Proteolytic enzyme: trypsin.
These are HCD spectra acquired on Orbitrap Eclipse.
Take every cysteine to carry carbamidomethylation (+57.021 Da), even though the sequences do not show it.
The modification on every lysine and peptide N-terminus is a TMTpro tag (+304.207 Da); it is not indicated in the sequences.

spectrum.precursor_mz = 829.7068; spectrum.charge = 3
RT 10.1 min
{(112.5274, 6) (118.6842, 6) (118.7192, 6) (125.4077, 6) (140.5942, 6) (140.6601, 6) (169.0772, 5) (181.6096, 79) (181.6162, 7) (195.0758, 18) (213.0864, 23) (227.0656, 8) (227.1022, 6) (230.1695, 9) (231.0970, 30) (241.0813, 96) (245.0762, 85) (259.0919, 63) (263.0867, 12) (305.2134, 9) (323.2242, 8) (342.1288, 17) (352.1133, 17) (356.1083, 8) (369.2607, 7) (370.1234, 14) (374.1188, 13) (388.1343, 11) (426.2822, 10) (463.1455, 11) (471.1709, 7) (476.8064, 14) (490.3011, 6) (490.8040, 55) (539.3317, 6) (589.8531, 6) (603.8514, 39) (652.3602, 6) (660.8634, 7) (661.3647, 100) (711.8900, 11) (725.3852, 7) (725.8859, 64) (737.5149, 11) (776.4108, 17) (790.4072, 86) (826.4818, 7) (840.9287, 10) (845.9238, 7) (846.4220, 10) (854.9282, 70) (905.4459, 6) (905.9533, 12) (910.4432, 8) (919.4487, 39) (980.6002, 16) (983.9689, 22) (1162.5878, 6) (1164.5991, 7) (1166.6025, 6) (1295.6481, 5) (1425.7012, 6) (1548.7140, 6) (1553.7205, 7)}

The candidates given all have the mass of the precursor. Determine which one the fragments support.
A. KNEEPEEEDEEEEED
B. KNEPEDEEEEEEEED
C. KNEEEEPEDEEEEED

B; KNEPEDEEEEEEEED.

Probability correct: 99%
Marked peaks: y2 at 263.0867 | b1 at 737.5149 | b1 2+ at 369.2607 | b2 2+ at 426.2822 | b3 at 980.6002 | b3 2+ at 490.8040 | b4 2+ at 539.3317 | b5 2+ at 603.8514 | b6 2+ at 661.3647 | b7 2+ at 725.8859 | b8 2+ at 790.4072 | b9 2+ at 854.9282 | b10 2+ at 919.4487 | b11 2+ at 983.9689 | y2-H2O at 245.0762 | y3-H2O at 374.1188 | b6-H2O 2+ at 652.3602 | b9-H2O 2+ at 845.9238 | b9-NH3 2+ at 846.4220 | b10-H2O 2+ at 910.4432 | internal EP at 227.1022 | internal EE-CO at 231.0970 | internal EE-H2O at 241.0813 | internal EE at 259.0919 | internal PED at 342.1288 | internal EEE-H2O at 370.1234 | internal EEE at 388.1343 | internal EPED at 471.1709 | whole tag at 305.2134